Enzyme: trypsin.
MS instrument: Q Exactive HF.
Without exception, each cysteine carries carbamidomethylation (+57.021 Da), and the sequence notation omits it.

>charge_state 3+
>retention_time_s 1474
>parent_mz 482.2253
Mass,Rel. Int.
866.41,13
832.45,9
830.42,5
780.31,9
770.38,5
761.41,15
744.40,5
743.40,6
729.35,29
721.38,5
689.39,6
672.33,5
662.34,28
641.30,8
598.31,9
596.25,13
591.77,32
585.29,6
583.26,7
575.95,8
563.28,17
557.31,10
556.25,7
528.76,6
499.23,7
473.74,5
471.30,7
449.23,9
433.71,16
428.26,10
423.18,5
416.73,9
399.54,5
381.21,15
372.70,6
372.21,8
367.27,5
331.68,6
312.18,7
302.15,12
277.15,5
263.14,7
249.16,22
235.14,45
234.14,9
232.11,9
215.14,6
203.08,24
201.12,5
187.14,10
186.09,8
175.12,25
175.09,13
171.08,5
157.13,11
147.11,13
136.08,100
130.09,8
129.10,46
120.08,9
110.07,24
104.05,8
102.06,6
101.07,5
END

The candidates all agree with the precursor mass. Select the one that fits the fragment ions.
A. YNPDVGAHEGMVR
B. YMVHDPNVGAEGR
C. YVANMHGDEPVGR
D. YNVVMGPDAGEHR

C = YVANMHGDEPVGR. In terms of matched b and y ions, the counts are 2 for A, 2 for B, 12 for C and 3 for D.

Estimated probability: 0.99
Explained peaks:
m/z 102.06: imm(E)
m/z 104.05: imm(M)
m/z 110.07: imm(H)
m/z 136.08: imm(Y)
m/z 175.12: y1
m/z 186.09: int(AN)
m/z 235.14: a2
m/z 263.14: b2
m/z 428.26: y4
m/z 433.71: y8++
m/z 499.23: y9++
m/z 556.25: y10++
m/z 557.31: y5
m/z 583.26: y11-NH3++
m/z 591.77: y11++
m/z 641.30: y12++
m/z 672.33: y6
m/z 729.35: y7
m/z 866.41: y8